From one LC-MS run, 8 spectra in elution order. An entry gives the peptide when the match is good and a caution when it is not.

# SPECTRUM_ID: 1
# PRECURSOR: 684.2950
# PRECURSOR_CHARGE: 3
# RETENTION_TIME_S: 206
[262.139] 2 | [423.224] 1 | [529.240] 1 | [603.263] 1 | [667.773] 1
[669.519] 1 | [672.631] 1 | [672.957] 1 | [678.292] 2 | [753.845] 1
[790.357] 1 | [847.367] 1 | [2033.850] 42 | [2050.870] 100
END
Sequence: QDDADSDTKDDKPDKDDK [possible]
Identified fragments: y2 = 262.139; y7++ = 423.224; y9-H2O++ = 529.240; y5-NH3 = 603.263; b12++ = 667.773; precursor-H2O+++ = 678.292; y13++ = 753.845; precursor = 2050.870

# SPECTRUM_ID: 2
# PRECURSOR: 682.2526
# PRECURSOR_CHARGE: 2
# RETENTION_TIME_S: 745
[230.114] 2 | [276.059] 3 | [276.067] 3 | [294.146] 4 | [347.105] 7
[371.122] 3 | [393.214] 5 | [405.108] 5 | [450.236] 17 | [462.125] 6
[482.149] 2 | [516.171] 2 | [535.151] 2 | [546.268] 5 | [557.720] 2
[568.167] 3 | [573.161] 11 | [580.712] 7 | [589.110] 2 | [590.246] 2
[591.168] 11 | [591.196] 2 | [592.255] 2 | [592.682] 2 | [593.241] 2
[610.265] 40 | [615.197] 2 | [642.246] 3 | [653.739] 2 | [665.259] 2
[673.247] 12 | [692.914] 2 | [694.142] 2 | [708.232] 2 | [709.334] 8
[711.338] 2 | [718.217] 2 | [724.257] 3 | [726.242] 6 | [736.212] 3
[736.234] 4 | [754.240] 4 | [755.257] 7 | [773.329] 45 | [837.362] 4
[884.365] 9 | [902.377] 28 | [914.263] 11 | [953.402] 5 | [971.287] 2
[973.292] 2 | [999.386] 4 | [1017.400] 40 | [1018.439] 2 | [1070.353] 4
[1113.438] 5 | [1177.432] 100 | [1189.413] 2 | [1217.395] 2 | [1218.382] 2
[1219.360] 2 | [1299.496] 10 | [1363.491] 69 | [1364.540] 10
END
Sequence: GEC[Carbamidomethyl]DEYC[Carbamidomethyl]GVM[Oxidation]K [confident]
Modified residues: carbamidomethylation on C3, carbamidomethylation on C7 and oxidation on M10
Theoretical neutral mass: 1362.4890 Da
Error: +1.2 ppm
Identified fragments: y2 = 294.146; b3 = 347.105; y3 = 393.214; internal EC[Carbamidomethyl]D = 405.108; y4 = 450.236; b4 = 462.125; y5-CH4SO = 546.268; internal C[Carbamidomethyl]DEY = 568.167; b5-H2O = 573.161; y9-NH3++ = 580.712; b5 = 591.168; y5-NH3 = 593.241; y5 = 610.265; y10++ = 653.739; precursor-H2O++ = 673.247; y6-CH4SO = 709.334; a6 = 726.242; b6-H2O = 736.234; b6 = 754.240; y6 = 773.329; y7-H2O = 884.365; y7 = 902.377; b7 = 914.263; y8-CH4SO = 953.402; b8 = 971.287; y8-H2O = 999.386; y8 = 1017.400; b9 = 1070.353; y9-CH4SO = 1113.438; y9 = 1177.432; b10 = 1217.395; precursor = 1363.491

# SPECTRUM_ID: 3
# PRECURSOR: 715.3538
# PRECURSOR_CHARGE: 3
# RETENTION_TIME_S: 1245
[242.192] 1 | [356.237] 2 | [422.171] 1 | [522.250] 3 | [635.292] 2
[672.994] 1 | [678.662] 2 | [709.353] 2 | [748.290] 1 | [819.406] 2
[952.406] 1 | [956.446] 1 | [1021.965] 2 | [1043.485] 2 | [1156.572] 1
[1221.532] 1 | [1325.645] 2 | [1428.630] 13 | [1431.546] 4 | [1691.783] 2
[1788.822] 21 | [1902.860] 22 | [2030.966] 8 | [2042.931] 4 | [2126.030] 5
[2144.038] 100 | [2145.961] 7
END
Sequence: LKNPDEQYISHYEVSHGK [probable]
Modified residues: none
Theoretical neutral mass: 2143.0334 Da
Error: +2.9 ppm
Identified fragments: y9++ = 522.250; precursor-H2O+++ = 709.353; y7 = 819.406; y8 = 956.446; y9 = 1043.485; y10 = 1156.572; b11 = 1325.645; y14 = 1691.783; y15 = 1788.822; y16 = 1902.860; y17 = 2030.966; precursor = 2144.038

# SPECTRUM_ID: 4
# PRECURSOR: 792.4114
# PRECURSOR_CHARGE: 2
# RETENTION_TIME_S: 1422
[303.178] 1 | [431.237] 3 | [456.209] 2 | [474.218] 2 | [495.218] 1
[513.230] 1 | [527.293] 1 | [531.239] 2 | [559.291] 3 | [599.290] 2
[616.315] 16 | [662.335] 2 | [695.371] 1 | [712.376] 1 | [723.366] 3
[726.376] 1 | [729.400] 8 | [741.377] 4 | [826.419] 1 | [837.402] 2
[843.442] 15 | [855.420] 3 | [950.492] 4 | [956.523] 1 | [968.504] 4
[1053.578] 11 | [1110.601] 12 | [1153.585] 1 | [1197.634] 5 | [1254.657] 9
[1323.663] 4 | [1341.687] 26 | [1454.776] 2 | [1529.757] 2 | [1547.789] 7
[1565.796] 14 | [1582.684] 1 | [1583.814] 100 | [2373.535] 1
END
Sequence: EISGSGPINLGQQQR [confident]
Modified residues: none
Theoretical neutral mass: 1582.8063 Da
Error: +1.2 ppm
Protein: Sex hormone-binding globulin (shbg, Q2WFI5)
Identified fragments: y2 = 303.178; y3 = 431.237; b5-H2O = 456.209; b5 = 474.218; b6-H2O = 513.230; y9++ = 527.293; b6 = 531.239; y4 = 559.291; y5-NH3 = 599.290; y5 = 616.315; y13-H2O++ = 662.335; y6-NH3 = 712.376; b8-H2O = 723.366; y6 = 729.400; b8 = 741.377; y7-NH3 = 826.419; b9-H2O = 837.402; y7 = 843.442; b9 = 855.420; b10-H2O = 950.492; y8 = 956.523; b10 = 968.504; y9 = 1053.578; y10 = 1110.601; b12 = 1153.585; y11 = 1197.634; y12 = 1254.657; y13 = 1341.687; y14 = 1454.776; precursor = 1583.814

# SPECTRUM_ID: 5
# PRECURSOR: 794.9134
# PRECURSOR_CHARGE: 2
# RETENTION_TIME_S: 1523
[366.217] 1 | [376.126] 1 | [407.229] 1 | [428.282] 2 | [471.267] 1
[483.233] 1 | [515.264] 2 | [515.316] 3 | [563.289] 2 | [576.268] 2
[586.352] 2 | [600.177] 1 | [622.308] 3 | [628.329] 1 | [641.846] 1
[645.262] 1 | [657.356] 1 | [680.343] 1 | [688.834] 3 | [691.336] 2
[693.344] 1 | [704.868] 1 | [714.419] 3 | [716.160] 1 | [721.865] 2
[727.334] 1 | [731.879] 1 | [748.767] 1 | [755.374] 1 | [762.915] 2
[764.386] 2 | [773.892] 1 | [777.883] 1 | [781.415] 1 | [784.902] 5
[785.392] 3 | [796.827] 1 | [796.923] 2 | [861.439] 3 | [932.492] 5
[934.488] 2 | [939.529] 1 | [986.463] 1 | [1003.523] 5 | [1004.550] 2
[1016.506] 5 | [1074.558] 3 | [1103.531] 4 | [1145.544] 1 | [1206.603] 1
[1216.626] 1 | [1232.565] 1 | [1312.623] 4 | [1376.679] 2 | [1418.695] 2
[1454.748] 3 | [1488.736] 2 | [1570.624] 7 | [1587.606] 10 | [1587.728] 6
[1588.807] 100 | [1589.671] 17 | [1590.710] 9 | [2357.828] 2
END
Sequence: VIGNMAAAM[Oxidation]GAASPALK [probable]
Modified residues: oxidation on M9
Theoretical neutral mass: 1587.8113 Da
Error: +0.6 ppm
Identified fragments: b4-H2O = 366.217; y4 = 428.282; b5 = 515.264; y5 = 515.316; y6 = 586.352; y15++ = 688.834; y8 = 714.419; precursor-CH4SO++ = 762.915; y9 = 861.439; y10 = 932.492; y11-CH4SO = 939.529; b11-NH3 = 986.463; y11 = 1003.523; y12 = 1074.558; b15-NH3 = 1312.623; y15 = 1376.679; precursor = 1588.807

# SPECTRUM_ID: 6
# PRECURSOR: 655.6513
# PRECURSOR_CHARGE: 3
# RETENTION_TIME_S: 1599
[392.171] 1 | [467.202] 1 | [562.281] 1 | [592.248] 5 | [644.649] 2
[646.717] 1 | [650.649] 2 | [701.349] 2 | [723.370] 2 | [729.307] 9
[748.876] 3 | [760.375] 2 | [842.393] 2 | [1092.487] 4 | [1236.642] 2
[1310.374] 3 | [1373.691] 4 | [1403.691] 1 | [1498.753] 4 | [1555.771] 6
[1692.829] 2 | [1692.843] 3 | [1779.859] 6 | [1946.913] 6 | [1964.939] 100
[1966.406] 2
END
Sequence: GQSHGPPVLSYLHAEGC[Carbamidomethyl]R [confident]
Modified residues: carbamidomethylation on C17
Theoretical neutral mass: 1963.9323 Da
Error: -0.1 ppm
Identified fragments: y3 = 392.171; b5 = 467.202; b11++ = 562.281; y5 = 592.248; y12++ = 701.349; y6 = 729.307; b8 = 760.375; y7 = 842.393; y9 = 1092.487; b12 = 1236.642; b13 = 1373.691; y13 = 1498.753; y14 = 1555.771; y15 = 1692.829; y16 = 1779.859; precursor = 1964.939

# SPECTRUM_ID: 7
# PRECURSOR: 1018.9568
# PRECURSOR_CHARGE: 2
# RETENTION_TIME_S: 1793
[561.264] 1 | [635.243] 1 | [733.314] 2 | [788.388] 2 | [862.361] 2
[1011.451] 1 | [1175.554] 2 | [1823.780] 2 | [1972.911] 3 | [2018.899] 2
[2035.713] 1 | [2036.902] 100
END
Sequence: GGVM[Oxidation]GESVENC[Carbamidomethyl]LNLDGVDR [probable]
Modified residues: oxidation on M4 and carbamidomethylation on C11
Theoretical neutral mass: 2035.8939 Da
Error: +2.5 ppm
Identified fragments: y5 = 561.264; b8 = 733.314; y7 = 788.388; b9 = 862.361; y10 = 1175.554; y16 = 1823.780; precursor = 2036.902

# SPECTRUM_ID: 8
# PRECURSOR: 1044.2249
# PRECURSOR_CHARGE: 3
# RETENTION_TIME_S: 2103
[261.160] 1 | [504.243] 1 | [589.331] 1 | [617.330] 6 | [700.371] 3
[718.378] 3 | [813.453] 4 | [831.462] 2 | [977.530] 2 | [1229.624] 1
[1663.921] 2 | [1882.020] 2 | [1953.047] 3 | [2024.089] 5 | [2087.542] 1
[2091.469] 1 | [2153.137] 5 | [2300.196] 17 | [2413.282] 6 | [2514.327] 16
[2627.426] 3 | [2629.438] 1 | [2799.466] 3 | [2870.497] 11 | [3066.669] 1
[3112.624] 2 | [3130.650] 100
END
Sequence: FLAGDITIFEAAQALVAAVHM[Oxidation]VAADLETVK [probable]
Modified residues: oxidation on M21
Theoretical neutral mass: 3129.6420 Da
Error: +3.5 ppm
Identified fragments: b2 = 261.160; b5 = 504.243; a6 = 589.331; b6 = 617.330; y13++ = 700.371; b7 = 718.378; b8-H2O = 813.453; b8 = 831.462; y11 = 1229.624; y18 = 1882.020; y19 = 1953.047; y20 = 2024.089; y21 = 2153.137; y22 = 2300.196; y23 = 2413.282; y24 = 2514.327; y25 = 2627.426; y27 = 2799.466; y28 = 2870.497; precursor = 3130.650

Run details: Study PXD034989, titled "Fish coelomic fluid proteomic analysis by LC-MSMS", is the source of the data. Recorded for this sample: organism: Oncorhynchus mykiss. Protease used: trypsin. Mass spectrometer used: timsTOF Pro.